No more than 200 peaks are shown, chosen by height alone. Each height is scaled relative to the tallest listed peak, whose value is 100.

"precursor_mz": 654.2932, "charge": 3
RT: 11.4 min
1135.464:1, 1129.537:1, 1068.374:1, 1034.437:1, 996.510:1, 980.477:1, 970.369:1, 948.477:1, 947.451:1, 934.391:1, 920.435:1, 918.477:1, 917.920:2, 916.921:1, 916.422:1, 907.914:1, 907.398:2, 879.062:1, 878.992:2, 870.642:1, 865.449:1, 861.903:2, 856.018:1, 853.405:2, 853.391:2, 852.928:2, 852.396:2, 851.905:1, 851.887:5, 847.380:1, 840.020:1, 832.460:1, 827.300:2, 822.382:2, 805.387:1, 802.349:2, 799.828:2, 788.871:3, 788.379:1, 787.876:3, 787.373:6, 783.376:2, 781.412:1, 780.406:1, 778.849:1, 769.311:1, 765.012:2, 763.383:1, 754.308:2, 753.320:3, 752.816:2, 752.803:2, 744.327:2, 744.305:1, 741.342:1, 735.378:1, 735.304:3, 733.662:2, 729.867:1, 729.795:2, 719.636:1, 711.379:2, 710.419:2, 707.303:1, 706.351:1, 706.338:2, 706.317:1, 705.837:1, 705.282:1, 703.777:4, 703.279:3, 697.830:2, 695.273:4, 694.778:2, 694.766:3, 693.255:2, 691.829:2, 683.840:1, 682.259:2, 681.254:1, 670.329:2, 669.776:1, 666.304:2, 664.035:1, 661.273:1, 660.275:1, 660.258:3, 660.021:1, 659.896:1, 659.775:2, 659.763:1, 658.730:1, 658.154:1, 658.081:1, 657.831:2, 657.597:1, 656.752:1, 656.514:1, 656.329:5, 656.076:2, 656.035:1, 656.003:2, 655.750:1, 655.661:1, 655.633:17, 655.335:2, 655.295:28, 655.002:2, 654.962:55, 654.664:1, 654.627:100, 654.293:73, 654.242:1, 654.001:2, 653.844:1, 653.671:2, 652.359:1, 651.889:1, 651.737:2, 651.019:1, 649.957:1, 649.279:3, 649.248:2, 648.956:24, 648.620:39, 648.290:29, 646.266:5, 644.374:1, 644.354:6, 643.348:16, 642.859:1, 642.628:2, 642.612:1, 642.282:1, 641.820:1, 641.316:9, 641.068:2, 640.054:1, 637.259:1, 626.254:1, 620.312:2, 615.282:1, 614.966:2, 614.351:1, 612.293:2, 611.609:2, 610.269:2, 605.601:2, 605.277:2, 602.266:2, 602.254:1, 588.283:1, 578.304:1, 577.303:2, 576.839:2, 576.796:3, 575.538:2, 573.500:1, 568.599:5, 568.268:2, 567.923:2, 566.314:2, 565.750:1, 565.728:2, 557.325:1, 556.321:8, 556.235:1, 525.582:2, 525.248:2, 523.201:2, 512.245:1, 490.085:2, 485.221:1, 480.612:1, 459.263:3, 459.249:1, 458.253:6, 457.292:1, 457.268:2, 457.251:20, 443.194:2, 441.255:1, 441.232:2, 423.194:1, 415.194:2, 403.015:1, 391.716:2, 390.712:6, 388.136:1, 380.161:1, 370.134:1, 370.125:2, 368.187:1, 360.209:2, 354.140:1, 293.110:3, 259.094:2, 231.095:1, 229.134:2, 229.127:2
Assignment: EEEYEERSEHSVPGQR
Confidence: 99%
Molecular formula: C80H121N25O33 | Precursor mass error: +1.0 ppm | Explained intensity: 67% | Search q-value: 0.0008 | Source protein: Vicilin-like (LOC101510695, A0A1S2Y087) | Position in protein: 58-73 | Organism: Cicer arietinum | Neutral mass: 1959.858 Da | Residues whose order the peaks leave open: R7-E9, P13-R16
Ion assignments: 457.251 y_4, 229.127 y_4++, 556.321 y_5, 643.348 y_6, 780.406 y_7, 390.712 y_7++, 576.796 y_10++, 641.316 y_11++, 705.837 y_12++, 787.373 y_13++, 525.248 y_13+++, 851.887 y_14++, 568.268 y_14+++, 916.422 y_15++, 259.094 b_2, 388.136 b_3, 659.763 b_10++, 703.279 b_11++, 752.816 b_12++, 763.383 y_7-NH3, 778.849 y_13-NH3++, 907.398 y_15-H2O++, 907.914 y_15-NH3++, 370.125 b_3-H2O, 694.766 b_11-NH3++, 744.305 b_12-NH3++, 231.095 a_2, 648.290 p-H2O+++, 648.620 p-NH3+++, 654.293 p+++, 354.140 internal-SEH, 415.194 internal-EER, 458.253 y_4 isotope, 525.582 y_13+++ isotope, 557.325 y_5 isotope, 577.303 y_10++ isotope, 641.820 y_11++ isotope, 644.354 y_6 isotope, 648.956 p-NH3+++ isotope, 654.627 p+++ isotope, 654.962 p+++ 2nd isotope, 655.295 p+++ 3rd isotope, 695.273 b_11-NH3++ isotope, 703.777 b_11++ isotope, 753.320 b_12++ isotope, 787.876 y_13++ isotope, 788.379 y_13++ 2nd isotope, 852.396 y_14++ isotope, 916.921 y_15++ isotope

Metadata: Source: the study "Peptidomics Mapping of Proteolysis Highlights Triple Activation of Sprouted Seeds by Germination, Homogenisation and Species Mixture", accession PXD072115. Measurements were performed with timsTOF Pro as the instrument.